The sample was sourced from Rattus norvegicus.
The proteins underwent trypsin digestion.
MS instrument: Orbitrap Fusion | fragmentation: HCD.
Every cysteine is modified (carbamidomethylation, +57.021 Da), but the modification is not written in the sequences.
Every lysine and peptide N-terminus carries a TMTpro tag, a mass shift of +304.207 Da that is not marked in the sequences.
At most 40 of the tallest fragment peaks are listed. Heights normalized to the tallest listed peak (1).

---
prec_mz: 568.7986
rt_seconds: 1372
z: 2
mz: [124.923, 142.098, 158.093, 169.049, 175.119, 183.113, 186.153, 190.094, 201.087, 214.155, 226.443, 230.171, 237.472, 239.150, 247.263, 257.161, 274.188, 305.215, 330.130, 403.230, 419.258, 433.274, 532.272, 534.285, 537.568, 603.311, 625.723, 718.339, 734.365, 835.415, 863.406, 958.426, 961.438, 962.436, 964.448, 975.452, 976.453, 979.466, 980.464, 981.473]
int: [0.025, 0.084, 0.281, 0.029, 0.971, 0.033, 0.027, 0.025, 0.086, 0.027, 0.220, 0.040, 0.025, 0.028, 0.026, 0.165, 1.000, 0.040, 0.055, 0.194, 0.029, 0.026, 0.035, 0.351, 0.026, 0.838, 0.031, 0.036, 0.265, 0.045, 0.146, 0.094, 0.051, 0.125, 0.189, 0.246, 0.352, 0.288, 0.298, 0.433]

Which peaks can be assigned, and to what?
[(274.188, "y2"), (175.119, "y1"), (603.311, "y5"), (534.285, "b2"), (158.093, "y1-NH3"), (734.365, "b4"), (403.230, "y3"), (257.161, "y2-NH3"), (863.406, "b5"), (201.087, "internal-AE"), (330.130, "internal-AEE"), (835.415, "a5"), (305.215, "tag ion"), (718.339, "y6"), (532.272, "y4"), (419.258, "b1")]

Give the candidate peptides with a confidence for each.
NDAEEVR
P(correct): 99%

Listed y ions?
y1, y2, y3, y4, y5 and y6.